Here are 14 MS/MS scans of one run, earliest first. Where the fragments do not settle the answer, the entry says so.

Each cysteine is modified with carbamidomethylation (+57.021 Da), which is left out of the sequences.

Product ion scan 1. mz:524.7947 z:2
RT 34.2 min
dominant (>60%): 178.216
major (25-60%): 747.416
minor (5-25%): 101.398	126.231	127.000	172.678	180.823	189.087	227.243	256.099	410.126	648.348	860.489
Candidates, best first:
#1 STIVK(+114.04)QMK (probable, 85%)
Fragment matches: 189.087 is b2, 648.348 is y4, 747.416 is y5, 860.489 is y6

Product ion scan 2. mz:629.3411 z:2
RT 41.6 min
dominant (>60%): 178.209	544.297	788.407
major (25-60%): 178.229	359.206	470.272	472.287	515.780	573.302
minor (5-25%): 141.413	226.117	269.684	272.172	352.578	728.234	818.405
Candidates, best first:
#1 LNK(+114.04)CGVISPR (confident, 99%)
Fragment matches: 272.172 is y2, 359.206 is y3, 470.272 is b3, 472.287 is y4, 515.780 is y8++, 788.407 is y7

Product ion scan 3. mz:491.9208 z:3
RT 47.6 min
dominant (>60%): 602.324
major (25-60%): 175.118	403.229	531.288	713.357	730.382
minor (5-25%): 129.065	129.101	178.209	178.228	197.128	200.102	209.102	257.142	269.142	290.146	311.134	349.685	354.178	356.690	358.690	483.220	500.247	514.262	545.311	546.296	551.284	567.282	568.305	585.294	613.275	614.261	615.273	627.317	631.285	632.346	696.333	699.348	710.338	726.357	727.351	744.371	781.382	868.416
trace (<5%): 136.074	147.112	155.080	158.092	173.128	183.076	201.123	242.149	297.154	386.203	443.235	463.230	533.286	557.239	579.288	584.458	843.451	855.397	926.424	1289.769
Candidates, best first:
#1 QK(+114.04)EMLQAQLDR (confident, 99%)
Fragment matches: 158.092 is y1-NH3, 175.118 is y1, 200.102 is int. QA, 242.149 is int. LQ, 257.142 is y4-H2O++, 290.146 is y2, 354.178 is b2-NH3, 356.690 is y6-H2O++, 386.203 is y3-NH3, 403.229 is y3, 463.230 is b7-H2O++, 483.220 is b3-NH3, 500.247 is b3, 514.262 is y4-NH3, 531.288 is y4, 585.294 is y5-NH3, 602.324 is y5, 613.275 is b4-H2O, 614.261 is b4-NH3, 631.285 is b4, 713.357 is y6-NH3, 726.357 is b5-H2O, 730.382 is y6, 744.371 is b5, 855.397 is b6-NH3

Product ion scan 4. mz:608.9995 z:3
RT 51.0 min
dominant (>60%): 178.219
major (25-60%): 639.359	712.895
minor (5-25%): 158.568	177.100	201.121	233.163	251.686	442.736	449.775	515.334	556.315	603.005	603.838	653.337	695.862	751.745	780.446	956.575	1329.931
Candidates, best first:
#1 ASK(+114.04)FAAQNLHQNLIR (probable, 90%)
Fragment matches: 515.334 is y4, 556.315 is y13+++, 603.005 is precursor-H2O+++, 603.838 is y10++, 639.359 is y11++, 712.895 is y12++, 780.446 is y6

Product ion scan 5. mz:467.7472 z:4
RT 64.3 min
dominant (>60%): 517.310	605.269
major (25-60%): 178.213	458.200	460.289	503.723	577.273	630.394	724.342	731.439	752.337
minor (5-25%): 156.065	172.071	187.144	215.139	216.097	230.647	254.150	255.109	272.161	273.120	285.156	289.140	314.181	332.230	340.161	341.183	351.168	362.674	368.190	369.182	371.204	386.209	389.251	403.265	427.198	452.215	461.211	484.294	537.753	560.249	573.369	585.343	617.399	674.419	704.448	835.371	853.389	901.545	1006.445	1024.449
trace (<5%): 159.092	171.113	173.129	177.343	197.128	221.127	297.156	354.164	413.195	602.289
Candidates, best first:
#1 DREGFFTNGLTLGAK(+114.04)K (confident, 99%)
Fragment matches: 171.113 is int. GL, 172.071 is int. NG, 187.144 is int. LT-CO, 197.128 is int. LT-H2O, 215.139 is int. LT, 216.097 is int. TN, 230.647 is y3++, 254.150 is int. GLT-H2O, 255.109 is b2-NH3, 272.161 is int. GLT, 273.120 is int. TNG, 285.156 is int. NGL, 314.181 is int. AK(+114.04), 371.204 is int. GAK(+114.04), 389.251 is y2, 427.198 is b7++, 458.200 is b4, 460.289 is y3, 503.723 is b9-H2O++, 517.310 is y4, 577.273 is a5, 605.269 is b5, 630.394 is y5, 724.342 is a6, 731.439 is y6, 752.337 is b6, 835.371 is b7-H2O, 853.389 is b7, 901.545 is y8, 1006.445 is b9-H2O, 1024.449 is b9

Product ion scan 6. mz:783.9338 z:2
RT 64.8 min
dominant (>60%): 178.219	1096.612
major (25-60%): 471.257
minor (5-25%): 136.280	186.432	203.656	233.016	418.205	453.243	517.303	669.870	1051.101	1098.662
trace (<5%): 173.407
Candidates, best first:
#1 DLK(+114.04)PQNLLINER (probable, 90%)
Fragment matches: 418.205 is y3, 453.243 is b3-H2O, 471.257 is b3, 669.870 is y10++, 1096.612 is y9

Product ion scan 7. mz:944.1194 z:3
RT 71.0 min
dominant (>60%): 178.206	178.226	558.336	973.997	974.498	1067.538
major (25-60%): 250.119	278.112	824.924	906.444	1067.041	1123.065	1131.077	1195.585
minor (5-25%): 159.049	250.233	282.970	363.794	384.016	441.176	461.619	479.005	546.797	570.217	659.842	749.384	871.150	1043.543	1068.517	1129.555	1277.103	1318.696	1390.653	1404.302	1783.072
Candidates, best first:
#1 NYYEQWGK(+114.04)LTDCVVMRDPASKR (probable, 90%)
Fragment matches: 250.119 is a2, 278.112 is b2, 441.176 is b3, 558.336 is y5, 570.217 is b4, 659.842 is y11++, 973.997 is y16++, 974.498 is y16++ iso1, 1067.041 is y17++, 1067.538 is y17++ iso1, 1131.077 is y18++, 1195.585 is y19++, 1277.103 is y20++

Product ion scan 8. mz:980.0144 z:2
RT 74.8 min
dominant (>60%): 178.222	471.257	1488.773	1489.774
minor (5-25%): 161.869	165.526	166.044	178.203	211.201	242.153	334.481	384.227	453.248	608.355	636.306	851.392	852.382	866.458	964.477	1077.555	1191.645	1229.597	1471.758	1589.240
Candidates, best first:
#1 DLK(+114.04)PSNLLLNTTCDLK (possible, 45%)
#2 DLK(+114.04)PSNLLINTTCDLK (possible, 45%)
Fragment matches (best match): 453.248 is b3-H2O, 471.257 is b3, 636.306 is y5, 851.392 is y7, 964.477 is y8, 1077.555 is y9, 1471.758 is y13-NH3, 1488.773 is y13, 1489.774 is y13 iso1

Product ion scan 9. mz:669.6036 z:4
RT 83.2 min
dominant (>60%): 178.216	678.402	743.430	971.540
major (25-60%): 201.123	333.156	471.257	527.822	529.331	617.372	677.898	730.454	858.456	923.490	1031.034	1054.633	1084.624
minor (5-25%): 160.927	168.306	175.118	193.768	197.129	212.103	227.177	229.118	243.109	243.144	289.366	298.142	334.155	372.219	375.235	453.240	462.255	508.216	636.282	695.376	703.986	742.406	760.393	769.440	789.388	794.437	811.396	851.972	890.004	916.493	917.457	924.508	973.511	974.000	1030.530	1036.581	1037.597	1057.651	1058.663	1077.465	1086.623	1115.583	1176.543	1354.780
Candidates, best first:
#1 FGQLGLNDENDRYVPNLLK(+114.04)SLR (probable, 90%)
Fragment matches: 175.118 is y1, 333.156 is b3, 375.235 is y3, 527.822 is y8++, 617.372 is y4, 730.454 is y5, 973.511 is y15++, 1030.530 is y16++, 1031.034 is y16++ iso1, 1037.597 is y8-NH3, 1054.633 is y8, 1115.583 is y18++

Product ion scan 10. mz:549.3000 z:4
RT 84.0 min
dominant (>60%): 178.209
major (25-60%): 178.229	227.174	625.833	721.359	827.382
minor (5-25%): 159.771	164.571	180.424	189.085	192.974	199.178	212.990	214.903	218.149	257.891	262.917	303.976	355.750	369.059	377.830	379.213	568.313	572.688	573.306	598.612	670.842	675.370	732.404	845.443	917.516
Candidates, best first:
#1 LK(+114.04)DLFNVDAFKLESLEAK (probable, 90%)
Fragment matches: 218.149 is y2, 379.213 is y10+++, 568.313 is y10++, 625.833 is y11++, 675.370 is y12++, 732.404 is y13++, 845.443 is b6, 917.516 is y8

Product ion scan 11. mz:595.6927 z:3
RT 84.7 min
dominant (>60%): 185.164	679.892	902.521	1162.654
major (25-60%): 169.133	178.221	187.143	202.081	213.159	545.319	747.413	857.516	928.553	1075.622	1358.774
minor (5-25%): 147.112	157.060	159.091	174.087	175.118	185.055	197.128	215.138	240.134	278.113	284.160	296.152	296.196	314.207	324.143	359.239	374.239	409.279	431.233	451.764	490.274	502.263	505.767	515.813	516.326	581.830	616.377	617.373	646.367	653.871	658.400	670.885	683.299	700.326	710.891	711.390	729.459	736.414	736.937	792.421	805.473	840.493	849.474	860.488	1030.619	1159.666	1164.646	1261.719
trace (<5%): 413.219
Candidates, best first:
#1 LVTLPVSFAQLK(+114.04)NLK (confident, 98%)
Fragment matches: 147.112 is y1, 169.133 is int. PV-CO, 185.164 is a2, 187.143 is int. TL-CO, 197.128 is int. PV, 213.159 is b2, 215.138 is int. TL, 284.160 is int. PVS, 296.196 is b3-H2O, 314.207 is b3, 374.239 is y3, 409.279 is b4-H2O, 502.263 is int. PVSFA, 581.830 is y9++, 616.377 is y4, 670.885 is y11-H2O++, 679.892 is y11++, 729.459 is y5, 840.493 is y6-NH3, 857.516 is b8, 928.553 is b9, 1075.622 is y8, 1162.654 is y9, 1261.719 is y10, 1358.774 is y11

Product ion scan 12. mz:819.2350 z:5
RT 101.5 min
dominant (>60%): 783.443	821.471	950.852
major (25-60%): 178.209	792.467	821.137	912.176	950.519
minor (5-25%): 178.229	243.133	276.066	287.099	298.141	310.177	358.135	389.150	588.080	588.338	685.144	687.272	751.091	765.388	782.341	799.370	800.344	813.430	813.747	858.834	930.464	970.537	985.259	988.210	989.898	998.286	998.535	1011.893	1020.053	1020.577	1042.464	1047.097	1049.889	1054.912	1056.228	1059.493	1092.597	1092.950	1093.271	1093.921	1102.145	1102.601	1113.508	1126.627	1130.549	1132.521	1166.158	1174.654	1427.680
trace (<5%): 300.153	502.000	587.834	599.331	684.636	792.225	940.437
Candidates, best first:
#1 DGNASGTTLLEALDCILPPTRPTDK(+114.04)PLRLPLQDVYK (likely, 75%)
#2 DGNASGTTLLEALDCILPPTRPTDKPLRLPLQDVYK(+114.04) (unlikely, 15%)
Fragment matches (best match): 243.133 is int. LE, 276.066 is int. DC, 287.099 is b3, 310.177 is y2, 358.135 is b4, 389.150 is int. LDC, 751.091 is y18+++, 783.443 is y19+++, 792.467 is y12++, 800.344 is b9-NH3, 821.137 is y20+++, 821.471 is y20+++ iso1, 858.834 is y21+++, 912.176 is y22+++, 930.464 is b10, 950.519 is y23+++, 950.852 is y23+++ iso1, 988.210 is y24+++, 1011.893 is y25+++, 1042.464 is b11-NH3, 1054.912 is y26+++, 1059.493 is b11, 1092.597 is y27+++, 1113.508 is b12-NH3, 1166.158 is y19-NH3++, 1174.654 is y19++

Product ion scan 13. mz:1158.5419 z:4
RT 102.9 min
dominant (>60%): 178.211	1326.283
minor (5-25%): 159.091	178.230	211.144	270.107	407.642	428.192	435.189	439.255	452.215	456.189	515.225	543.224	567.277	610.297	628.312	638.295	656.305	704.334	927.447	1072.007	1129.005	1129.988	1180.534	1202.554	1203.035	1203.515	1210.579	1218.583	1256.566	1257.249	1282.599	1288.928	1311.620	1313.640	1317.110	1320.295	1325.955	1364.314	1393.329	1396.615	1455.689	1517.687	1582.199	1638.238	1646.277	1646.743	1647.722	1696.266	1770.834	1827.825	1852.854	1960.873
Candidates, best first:
#1 GPDWSIPILDFVEQK(+114.04)CEVFDDEEESKLTYTEIHQEYK (probable, 90%)
Fragment matches: 159.091 is W immonium, 270.107 is b3, 428.192 is a4, 439.255 is int. PILD, 456.189 is b4, 515.225 is a5, 543.224 is b5, 567.277 is y4, 628.312 is a6, 638.295 is b6-H2O, 656.305 is b6, 704.334 is y5, 1129.005 is y18++, 1202.554 is y19++, 1210.579 is y9, 1311.620 is y10, 1325.955 is y31+++, 1396.615 is y22++, 1517.687 is y23++

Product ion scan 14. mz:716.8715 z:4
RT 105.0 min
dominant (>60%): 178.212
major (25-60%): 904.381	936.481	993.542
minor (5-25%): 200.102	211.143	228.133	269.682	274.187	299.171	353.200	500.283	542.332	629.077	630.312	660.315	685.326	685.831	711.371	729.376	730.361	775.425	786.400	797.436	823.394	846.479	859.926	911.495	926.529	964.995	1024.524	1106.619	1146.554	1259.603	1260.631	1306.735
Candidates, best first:
#1 DNTIEHLLPLFLAQLK(+114.04)DECPEVR (probable, 90%)
Fragment matches: 274.187 is y2, 500.283 is y4, 542.332 is int. PLFLA, 630.312 is y9++, 660.315 is y5, 685.326 is y10-H2O++, 685.831 is y10-NH3++, 786.400 is y12++, 823.394 is b7, 859.926 is y13++, 904.381 is y7, 936.481 is b8, 964.995 is y15++, 1259.603 is y9

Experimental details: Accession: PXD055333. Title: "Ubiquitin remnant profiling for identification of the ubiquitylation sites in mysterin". Species sampled: Homo sapiens. The sample: strain: HEK293T; material: cells; genotype: mysterin RING finger mutant (H4014N) overexpression; extract: K-ε-GG ubiquitin remnant peptide enrichment. The digesting enzyme was trypsin. Recorded with HCD fragmentation (instrument: Orbitrap Fusion Lumos).